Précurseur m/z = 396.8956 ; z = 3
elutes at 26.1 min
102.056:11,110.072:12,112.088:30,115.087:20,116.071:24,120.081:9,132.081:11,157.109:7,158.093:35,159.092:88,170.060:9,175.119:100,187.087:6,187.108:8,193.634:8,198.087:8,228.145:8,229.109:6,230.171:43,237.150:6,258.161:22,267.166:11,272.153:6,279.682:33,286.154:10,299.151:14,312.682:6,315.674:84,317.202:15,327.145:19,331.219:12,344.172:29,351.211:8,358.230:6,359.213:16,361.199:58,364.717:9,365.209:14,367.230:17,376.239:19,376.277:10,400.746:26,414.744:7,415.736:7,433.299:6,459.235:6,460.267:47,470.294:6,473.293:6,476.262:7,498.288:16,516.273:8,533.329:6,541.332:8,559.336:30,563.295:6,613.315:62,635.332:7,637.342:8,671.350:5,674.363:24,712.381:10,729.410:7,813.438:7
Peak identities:
175.119	y1
361.199	y2
460.267	y3
559.336	y4
674.363	y5
415.736	y6 2+
359.213	b1
258.161	b2 2+
315.674	b3 2+
729.410	b4
365.209	b4 2+
414.744	b5 2+
157.109	y1-H2O
158.093	y1-NH3
344.172	y2-NH3
813.438	y6-NH3
498.288	b2-NH3
613.315	b3-NH3
712.381	b4-NH3
331.219	a1
286.154	internal VW
102.056	immonium E
112.088	immonium R-NH3
159.092	immonium W
230.171	tag ion
Sequence: (tmt)-ERDVVWR 0.99
Elemental formula: C50[13C]4H86N15[15N]O14
Calculated monoisotopic mass: 1187.6614 Da
Explained intensity: 65%
Protein match: Titin (Ttn, A2ASS6)
Residues: 13028-13034
Neutral mass: 1187.665 Da
Order not fixed by the main ion series: none

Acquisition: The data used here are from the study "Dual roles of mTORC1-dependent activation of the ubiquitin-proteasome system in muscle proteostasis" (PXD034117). Biological source: Mus musculus. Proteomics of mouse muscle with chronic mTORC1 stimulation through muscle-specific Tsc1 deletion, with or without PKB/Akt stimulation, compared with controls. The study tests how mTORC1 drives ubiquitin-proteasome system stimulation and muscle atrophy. Recorded for this sample: material: skeletal muscle. Peptides were produced with trypsin as the protease. The mass spectrometer used for acquisition was Q Exactive HF.